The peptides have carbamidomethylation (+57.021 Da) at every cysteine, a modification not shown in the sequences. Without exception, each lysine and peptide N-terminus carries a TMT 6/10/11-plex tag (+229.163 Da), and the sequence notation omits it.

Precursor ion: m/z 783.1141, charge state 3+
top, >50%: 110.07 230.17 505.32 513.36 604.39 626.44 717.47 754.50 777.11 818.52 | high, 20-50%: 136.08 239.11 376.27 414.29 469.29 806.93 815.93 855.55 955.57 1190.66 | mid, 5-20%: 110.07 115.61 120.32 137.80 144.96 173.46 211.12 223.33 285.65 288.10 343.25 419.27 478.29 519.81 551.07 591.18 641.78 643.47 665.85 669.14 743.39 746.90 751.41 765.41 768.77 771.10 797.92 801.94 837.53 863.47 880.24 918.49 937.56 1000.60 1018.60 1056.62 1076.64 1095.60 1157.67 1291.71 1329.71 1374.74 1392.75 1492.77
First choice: LAVLQTYGDTTHTLVEK
Estimated confidence: near certain
Mods: only the fixed ones
Precursor error: +0.2 ppm
Intensity explained: 85%
Bond coverage: 15 of 16
Protein match: 4-hydroxyphenylpyruvate dioxygenase (HPD, A0ABI7Z1G3)
Species: Felis catus
Order not fixed by the main ion series: G8-D9
Marked peaks:
| m/z | ion |
|---|---|
| 376.27 | y1 |
| 505.32 | y2 |
| 604.39 | y3 |
| 717.47 | y4 |
| 818.52 | y5 |
| 955.57 | y6 |
| 478.29 | y6²⁺ |
| 1056.62 | y7 |
| 1157.67 | y8 |
| 1329.71 | y10 |
| 1492.77 | y11 |
| 746.90 | y11²⁺ |
| 343.25 | b1 |
| 414.29 | b2 |
| 513.36 | b3 |
| 626.44 | b4 |
| 754.50 | b5 |
| 855.55 | b6 |
| 1018.60 | b7 |
| 1190.66 | b9 |
| 1291.71 | b10 |
| 1392.75 | b11 |
| 765.41 | b12²⁺ |
| 815.93 | b13²⁺ |
| 937.56 | y6-H2O |
| 469.29 | y6-H2O²⁺ |
| 519.81 | y7-H2O²⁺ |
| 837.53 | b6-H2O |
| 1000.60 | b7-H2O |
| 1374.74 | b11-H2O |
| 806.93 | b13-H2O²⁺ |
| 863.47 | b14-H2O²⁺ |
| 777.11 | precursor-H2O³⁺ |
| 211.12 | TH-CO internal |
| 239.11 | TH internal |
| 110.07 | immonium H |
| 136.08 | immonium Y |
| 230.17 | whole tag |

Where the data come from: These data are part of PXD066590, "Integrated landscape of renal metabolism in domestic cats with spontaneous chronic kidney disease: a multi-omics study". The sample originates from Felis catus. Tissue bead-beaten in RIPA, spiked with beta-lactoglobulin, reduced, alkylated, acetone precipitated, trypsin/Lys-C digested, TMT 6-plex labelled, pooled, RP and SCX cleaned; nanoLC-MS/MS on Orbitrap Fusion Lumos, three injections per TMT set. Experimental condition: material: kidney cortex. Peptides were produced with trypsin as the protease. Data were collected on Orbitrap Fusion Lumos.